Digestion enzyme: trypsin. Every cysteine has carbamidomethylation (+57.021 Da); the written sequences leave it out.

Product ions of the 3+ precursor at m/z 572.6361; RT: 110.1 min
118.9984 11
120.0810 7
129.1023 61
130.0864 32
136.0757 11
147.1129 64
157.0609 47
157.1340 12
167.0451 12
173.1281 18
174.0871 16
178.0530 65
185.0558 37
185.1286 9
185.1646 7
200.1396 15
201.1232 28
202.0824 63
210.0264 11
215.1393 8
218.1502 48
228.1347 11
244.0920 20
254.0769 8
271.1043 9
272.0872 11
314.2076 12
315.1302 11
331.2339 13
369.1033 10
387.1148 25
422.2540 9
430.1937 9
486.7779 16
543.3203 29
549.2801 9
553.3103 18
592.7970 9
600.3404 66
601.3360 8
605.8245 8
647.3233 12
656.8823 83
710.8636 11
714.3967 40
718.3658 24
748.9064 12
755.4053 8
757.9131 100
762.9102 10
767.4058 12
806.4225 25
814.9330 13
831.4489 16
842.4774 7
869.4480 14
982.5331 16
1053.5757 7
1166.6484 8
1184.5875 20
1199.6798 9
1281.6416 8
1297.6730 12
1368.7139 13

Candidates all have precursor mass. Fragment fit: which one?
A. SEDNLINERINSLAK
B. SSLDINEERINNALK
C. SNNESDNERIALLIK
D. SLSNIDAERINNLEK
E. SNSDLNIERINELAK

SNSDLNIERINELAK, labeled E. Matched b and y ions per candidate: 6 for A, 3 for B, 4 for C, 3 for D and 13 for E.

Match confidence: 0.99
Interpreted peaks: 129.1023 -> y1-H2O, 130.0864 -> y1-NH3, 147.1129 -> y1, 157.1340 -> LA-CO internal, 174.0871 -> a2, 185.0558 -> b2-NH3, 185.1286 -> LA internal, 200.1396 -> y2-H2O, 201.1232 -> y2-NH3, 202.0824 -> b2, 218.1502 -> y2, 228.1347 -> LN internal, 244.0920 -> NE internal, 271.1043 -> b3-H2O, 272.0872 -> b3-NH3, 314.2076 -> y3-NH3, 331.2339 -> y3, 387.1148 -> b4-NH3, 422.2540 -> y7++, 430.1937 -> NSDL internal, 486.7779 -> y8++, 543.3203 -> y9++, 600.3404 -> y10++, 656.8823 -> y11++, 714.3967 -> y12++, 748.9064 -> y13-H2O++, 757.9131 -> y13++, 806.4225 -> y14-NH3++, 814.9330 -> y14++, 1199.6798 -> y10